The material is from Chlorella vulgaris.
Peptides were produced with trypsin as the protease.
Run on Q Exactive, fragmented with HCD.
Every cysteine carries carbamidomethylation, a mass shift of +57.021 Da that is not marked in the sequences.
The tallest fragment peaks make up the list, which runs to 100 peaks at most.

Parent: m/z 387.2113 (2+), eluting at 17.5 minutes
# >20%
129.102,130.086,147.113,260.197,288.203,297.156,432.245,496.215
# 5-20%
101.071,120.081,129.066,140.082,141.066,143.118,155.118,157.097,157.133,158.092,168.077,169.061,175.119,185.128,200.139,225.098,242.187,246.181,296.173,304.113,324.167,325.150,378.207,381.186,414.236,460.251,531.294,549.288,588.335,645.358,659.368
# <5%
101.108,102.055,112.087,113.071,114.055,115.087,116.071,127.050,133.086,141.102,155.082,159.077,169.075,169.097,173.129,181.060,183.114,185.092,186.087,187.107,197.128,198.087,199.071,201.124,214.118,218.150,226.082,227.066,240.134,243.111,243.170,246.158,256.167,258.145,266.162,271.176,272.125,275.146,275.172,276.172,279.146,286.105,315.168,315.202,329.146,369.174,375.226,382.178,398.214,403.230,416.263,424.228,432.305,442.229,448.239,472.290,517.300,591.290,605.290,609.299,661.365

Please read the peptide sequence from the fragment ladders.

From precursor m/z 387.2113 and charge 2+, the neutral mass comes to 772.408 Da.

The y ions, taken from the C-terminus, build up from water plus a proton (19.018):
y1 147.113: +128.095 = K
y2 260.197: +113.084 = L/I
y3 375.226: +115.029 = D
y4 432.245: +57.019 = G
y? 588.335: +156.090 = possibly R, or G + V (order not shown)
y? 645.358: +57.023 = G
Mass difference, last y ion to MH+: 128.06 = Q

Reading the b ions from the N-terminus, with a proton (1.007) as the start:
b2 186.087: +185.080 = possibly A + N, or G + Q (order not shown)
b3 243.111: +57.024 = G

Across the two ladders, b 243.111 to the complement of y 432.245: 99.07 = V

The spectrum is assigned to QGGVGDLK, calculated mass 772.408 Da. The mass differences alone cannot distinguish L from I.

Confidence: 99%
Assignments:
a1: 101.071
imm. K: 101.108
y1-H2O: 129.102
y1-NH3: 130.086
y1: 147.113
int. GV: 157.097
a2: 158.092
b2-H2O: 168.077
b2-NH3: 169.061
b2: 186.087
int. GGV: 214.118
b3-H2O: 225.098
b3-NH3: 226.082
y2-H2O: 242.187
b3: 243.111
y2-NH3: 243.170
y2: 260.197
y5^2: 266.162
int. VGD: 272.125
b4-H2O: 324.167
b4-NH3: 325.150
int. GVGD: 329.146
y3: 375.226
precursor-H2O^2: 378.207
b5-H2O: 381.186
y4-H2O: 414.236
y4: 432.245
b6-H2O: 496.215
y6: 588.335
b7-H2O: 609.299
y7: 645.358